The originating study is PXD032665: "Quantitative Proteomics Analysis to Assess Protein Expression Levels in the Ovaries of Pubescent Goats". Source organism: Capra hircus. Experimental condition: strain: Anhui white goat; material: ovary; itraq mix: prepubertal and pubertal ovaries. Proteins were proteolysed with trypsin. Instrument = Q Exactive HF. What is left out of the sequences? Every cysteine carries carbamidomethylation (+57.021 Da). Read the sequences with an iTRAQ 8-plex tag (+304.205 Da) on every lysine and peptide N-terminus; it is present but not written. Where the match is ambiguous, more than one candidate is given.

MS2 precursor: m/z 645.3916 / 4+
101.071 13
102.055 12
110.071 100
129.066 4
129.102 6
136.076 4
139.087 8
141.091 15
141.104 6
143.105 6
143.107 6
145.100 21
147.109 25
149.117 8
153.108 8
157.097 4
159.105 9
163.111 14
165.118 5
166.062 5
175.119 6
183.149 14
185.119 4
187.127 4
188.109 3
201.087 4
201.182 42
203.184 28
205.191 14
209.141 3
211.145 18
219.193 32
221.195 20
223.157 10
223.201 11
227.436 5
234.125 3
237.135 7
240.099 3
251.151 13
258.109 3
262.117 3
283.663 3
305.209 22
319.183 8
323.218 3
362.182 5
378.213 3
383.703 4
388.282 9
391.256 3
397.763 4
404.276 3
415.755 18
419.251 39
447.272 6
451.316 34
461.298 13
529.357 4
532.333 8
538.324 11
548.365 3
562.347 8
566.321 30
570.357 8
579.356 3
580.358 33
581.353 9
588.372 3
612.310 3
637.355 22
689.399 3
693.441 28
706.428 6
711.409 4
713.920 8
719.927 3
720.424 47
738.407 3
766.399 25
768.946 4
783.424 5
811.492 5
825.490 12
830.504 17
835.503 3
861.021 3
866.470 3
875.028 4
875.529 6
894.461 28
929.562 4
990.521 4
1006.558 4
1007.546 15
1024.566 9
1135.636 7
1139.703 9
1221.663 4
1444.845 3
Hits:
#1 NFAEQLKPLVHLEK: 99%
Modified residues: only the fixed ones | Molecular formula: C98[13C]21H196N29[15N]3O30 | Calculated monoisotopic mass: 2577.5411 Da | Bond coverage: 13 of 13 | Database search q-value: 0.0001 | Neutral mass: 2577.537 Da
Peak assignments: imm H 110.071 | b7++ 720.424 | b1+ 419.251 | y1+ 451.316 | y2+ 580.358 | b2+ 566.321 | b5+ 894.461 | y3+ 693.441 | b4+ 766.399 | cleaved tag 305.209 | b3+ 637.355 | internal-PL 211.145 | y4++ 415.755 | y4+ 830.504 | b6+ 1007.546 | internal-PL-CO 183.149 | imm Q 101.071 | internal-HL 251.151 | imm E 102.055 | b9++ 825.490 | a2+ 538.324 | y7+ 1139.703 | y2-H2O+ 562.347 | y7++ 570.357 | internal-VH 237.135 | b10++ isotope 875.529 | internal-PLVH 447.272 | y5+ 929.562 | b10++ 875.028 | internal-AE 201.087 | b8++ 768.946 | b7-H2O++ 711.409 | b6-NH3+ 990.521 | internal-EQ 258.109 | internal-PLVHLE 689.399 | a1+ 391.256 | internal-EQ-H2O 240.099 | a4+ 738.407